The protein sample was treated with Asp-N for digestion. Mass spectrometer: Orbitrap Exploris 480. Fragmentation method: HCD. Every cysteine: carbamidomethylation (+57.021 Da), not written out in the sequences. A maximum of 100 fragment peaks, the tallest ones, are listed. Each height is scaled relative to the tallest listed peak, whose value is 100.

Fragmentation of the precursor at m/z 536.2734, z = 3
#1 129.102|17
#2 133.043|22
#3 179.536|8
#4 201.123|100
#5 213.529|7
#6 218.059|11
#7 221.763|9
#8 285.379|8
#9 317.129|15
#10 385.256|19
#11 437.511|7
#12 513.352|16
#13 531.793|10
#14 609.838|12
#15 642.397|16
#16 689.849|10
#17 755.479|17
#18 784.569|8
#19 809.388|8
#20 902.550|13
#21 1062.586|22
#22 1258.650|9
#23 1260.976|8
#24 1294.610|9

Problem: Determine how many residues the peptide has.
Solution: 13 amino acid residues.

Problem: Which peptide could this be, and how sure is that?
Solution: DICGVCFLEKPRL (prob. 99%)

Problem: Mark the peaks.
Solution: imm C(cam) = 133.043 | a2 = 201.123 | internal CG = 218.059 | internal CGV = 317.129 | y3 = 385.256 | y4 = 513.352 | y8²⁺ = 531.793 | y10²⁺ = 609.838 | y5 = 642.397 | y11²⁺ = 689.849 | y6 = 755.479 | y7 = 902.550 | y8 = 1062.586

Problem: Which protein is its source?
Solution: PR domain zinc finger protein 5-like (LOC113505466, A0A7E5WT64), residues 381 to 393.

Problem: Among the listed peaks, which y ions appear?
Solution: y3, y4, y5, y6, y7, y8, y10 and y11.

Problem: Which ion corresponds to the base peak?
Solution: The signal at m/z 201.123 corresponds to a2, namely the first 2 residues (DI), charge 1+, minus CO.